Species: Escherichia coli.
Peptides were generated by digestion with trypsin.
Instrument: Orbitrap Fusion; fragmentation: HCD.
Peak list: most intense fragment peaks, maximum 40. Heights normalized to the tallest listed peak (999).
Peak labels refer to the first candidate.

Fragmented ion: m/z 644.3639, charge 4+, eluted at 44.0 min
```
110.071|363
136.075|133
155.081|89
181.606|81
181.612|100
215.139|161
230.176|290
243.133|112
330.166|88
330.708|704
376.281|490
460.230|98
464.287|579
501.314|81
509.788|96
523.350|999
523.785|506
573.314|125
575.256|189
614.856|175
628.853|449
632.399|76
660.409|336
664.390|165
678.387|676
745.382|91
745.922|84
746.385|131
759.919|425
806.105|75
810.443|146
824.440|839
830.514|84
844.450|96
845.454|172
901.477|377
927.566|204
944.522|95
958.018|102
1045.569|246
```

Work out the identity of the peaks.
376.281 -> y1 +K[TMT6plex]; 523.350 -> y2 +F; 660.409 -> y3 +H; 330.708 -> y3^2+; 830.514 -> y5 +GL; 927.566 -> y6 +P; 464.287 -> y6^2+; 460.230 -> b2 +[TMT6plex]-DD; 575.256 -> b3 +D; 523.785 -> b5^2+ +NK[TMT6plex]; 628.853 -> b7^2+ +PL; 678.387 -> b8^2+ +V; 759.919 -> b9^2+ +Y; 824.440 -> b10^2+ +E; 901.477 -> b12^2+ +PG; 958.018 -> b13^2+ +L; 155.081 -> internal PG; 110.071 -> imm H; 136.075 -> imm Y

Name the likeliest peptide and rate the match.
1. [TMT6plex]-DDDNK[TMT6plex]PLVYEPGLHFK[TMT6plex] (secure)

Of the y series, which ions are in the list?
y1, y2, y3, y5 and y6.

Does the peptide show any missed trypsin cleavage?
No.